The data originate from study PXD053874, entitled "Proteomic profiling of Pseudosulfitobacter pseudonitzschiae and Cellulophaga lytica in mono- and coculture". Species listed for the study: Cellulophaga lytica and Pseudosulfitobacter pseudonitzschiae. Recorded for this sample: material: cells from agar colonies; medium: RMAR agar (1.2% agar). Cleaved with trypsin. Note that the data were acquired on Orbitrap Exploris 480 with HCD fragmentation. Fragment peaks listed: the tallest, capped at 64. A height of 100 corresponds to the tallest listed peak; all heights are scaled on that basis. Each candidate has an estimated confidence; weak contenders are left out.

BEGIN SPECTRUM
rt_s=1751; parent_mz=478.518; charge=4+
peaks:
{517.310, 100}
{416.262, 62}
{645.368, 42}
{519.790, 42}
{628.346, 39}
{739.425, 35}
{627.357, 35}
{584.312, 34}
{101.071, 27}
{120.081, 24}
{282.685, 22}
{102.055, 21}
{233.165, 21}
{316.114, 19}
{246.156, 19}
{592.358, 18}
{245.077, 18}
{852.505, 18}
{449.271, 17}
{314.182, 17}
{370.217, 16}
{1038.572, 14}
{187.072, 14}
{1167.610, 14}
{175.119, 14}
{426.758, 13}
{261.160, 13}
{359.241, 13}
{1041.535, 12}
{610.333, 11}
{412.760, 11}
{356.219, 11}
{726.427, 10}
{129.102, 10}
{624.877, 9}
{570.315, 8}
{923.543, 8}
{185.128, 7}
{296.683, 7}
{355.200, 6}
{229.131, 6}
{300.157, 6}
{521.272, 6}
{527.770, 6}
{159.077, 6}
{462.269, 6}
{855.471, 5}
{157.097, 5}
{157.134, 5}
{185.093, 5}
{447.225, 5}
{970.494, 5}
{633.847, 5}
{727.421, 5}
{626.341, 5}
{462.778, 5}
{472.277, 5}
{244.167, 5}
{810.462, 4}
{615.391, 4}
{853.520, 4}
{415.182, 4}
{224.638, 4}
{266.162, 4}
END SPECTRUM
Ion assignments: 517.310 is y5, 416.262 is y4, 645.368 is y6, 519.790 is b9^2, 628.346 is y6-NH3, 739.425 is b6, 627.357 is y6-H2O, 584.312 is b10^2, 101.071 is Imm-Q, 120.081 is Imm-F, 102.055 is Imm-E, 233.165 is LF-CO internal, 316.114 is ADE internal, 246.156 is y2, 592.358 is b5, 245.077 is DE internal, 852.505 is b7, 314.182 is y6-H2O^2, 370.217 is b6^2, 1038.572 is b9, 187.072 is AD internal, 1167.610 is b10, 175.119 is y1, 426.758 is b7^2, 261.160 is LF internal, 359.241 is y3, 1041.535 is y10-H2O, 726.427 is y7-H2O, 923.543 is b8, 185.128 is IA internal, 296.683 is b5^2, 229.131 is y2-NH3, 300.157 is IAD internal, 521.272 is y10-H2O^2, 159.077 is TG internal, 855.471 is y8-H2O, 157.134 is IA-CO internal, 447.225 is FIAD internal, 970.494 is y9-H2O, 633.847 is b11^2, 415.182 is ADEV internal, 266.162 is b2
Interpretation: KHNVLFIADEVQTGIAR - firm
Modified residues: none | Formula: C85H139N25O25 | Monoisotopic mass: 1910.0374 Da | Matched intensity: 83% | From protein: ornithine aminotransferase (Celly_0230, F0RH27) | Organism: Cellulophaga lytica | Neutral mass: 1910.043 Da